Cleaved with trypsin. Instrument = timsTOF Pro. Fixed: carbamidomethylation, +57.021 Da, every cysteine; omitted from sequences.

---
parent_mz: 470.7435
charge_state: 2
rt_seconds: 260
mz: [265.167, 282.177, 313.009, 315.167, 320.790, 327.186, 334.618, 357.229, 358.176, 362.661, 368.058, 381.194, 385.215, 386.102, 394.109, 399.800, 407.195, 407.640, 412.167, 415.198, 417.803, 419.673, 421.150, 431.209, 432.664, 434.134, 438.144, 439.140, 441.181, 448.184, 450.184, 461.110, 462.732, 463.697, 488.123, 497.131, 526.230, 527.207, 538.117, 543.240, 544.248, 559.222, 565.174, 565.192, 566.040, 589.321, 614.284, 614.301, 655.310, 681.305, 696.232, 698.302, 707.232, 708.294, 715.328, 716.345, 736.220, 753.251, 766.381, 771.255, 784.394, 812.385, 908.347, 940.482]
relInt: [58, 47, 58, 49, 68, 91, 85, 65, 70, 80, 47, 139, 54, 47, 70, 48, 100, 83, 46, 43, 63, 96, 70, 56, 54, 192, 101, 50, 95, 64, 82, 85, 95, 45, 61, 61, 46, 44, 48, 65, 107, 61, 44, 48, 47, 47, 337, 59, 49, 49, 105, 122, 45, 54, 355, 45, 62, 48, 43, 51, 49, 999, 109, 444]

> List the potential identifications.
KPTAAHCR
P(correct): 99%

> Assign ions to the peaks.
358.176 (y6(2+)), 543.240 (y4), 589.321 (b6-NH3), 614.284 (y5), 698.302 (y6-NH3), 715.328 (y6), 766.381 (b7), 812.385 (y7), 940.482 (precursor)